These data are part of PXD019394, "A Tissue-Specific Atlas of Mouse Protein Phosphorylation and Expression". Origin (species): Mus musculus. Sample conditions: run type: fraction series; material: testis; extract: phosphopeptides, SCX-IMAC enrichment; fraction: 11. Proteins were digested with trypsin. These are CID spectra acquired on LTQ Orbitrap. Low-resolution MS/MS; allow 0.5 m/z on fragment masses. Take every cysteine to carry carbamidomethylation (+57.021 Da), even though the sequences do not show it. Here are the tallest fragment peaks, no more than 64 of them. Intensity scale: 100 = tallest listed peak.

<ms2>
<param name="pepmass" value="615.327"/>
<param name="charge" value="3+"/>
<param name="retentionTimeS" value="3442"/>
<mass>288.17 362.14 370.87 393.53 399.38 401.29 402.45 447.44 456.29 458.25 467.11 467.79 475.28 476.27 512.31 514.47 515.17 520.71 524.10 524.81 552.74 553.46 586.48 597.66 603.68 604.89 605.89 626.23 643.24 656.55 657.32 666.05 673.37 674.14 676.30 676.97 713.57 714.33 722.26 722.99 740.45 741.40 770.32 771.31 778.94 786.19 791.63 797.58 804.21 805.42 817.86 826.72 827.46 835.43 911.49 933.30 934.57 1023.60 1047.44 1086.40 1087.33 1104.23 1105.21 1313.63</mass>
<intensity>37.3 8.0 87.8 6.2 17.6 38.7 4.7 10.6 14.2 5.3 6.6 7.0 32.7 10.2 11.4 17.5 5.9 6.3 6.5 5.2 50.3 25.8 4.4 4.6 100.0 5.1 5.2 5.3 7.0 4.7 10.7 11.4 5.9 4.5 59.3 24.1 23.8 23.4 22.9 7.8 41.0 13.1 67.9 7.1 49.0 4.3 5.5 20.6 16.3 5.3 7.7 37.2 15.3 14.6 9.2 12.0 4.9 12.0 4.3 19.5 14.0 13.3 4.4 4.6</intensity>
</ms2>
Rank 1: (-17.03)-QLHIPTMENGPELILR [confident]
Modified residues: cyclisation to pyroglutamate on the N-terminus | Molecular formula: C82H134N22O24S | Calculated monoisotopic mass: 1842.9662 Da | Backbone bonds with an ion: 11 of 15 | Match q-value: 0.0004 | Protein: Branched-chain-amino-acid aminotransferase, mitochondrial (Bcat2, O35855) | Residues: 357-372 | Order not shown by the fragments: Q1-H3, P5-T6, P11-E12
Fragment matches: 370.87 [y6++]; 552.74 [b10++]; 778.94 [b14++]; 740.45 [y6]; 401.29 [y3]; 288.17 [y2]; 826.72 [b15-H2O++]; 475.28 [b4]; 713.57 [b13-H2O++]; 722.26 [b13++]; 797.58 [y7]; 399.38 [y7++]; 514.47 [y4]; 835.43 [b15++]; 456.29 [y8++]; 741.40 [y6 isotope]; 1023.60 [y9-NH3]; 933.30 [b8]; 666.05 [b12++]; 447.44 [y8-H2O++]; 476.27 [b4 isotope]; 911.49 [y8]; 362.14 [b3]; 520.71 [y9++]; 673.37 [b6]; 402.45 [y3 isotope]; 1313.63 [b12-NH3]; 586.48 [y10++]; 1047.44 [b9]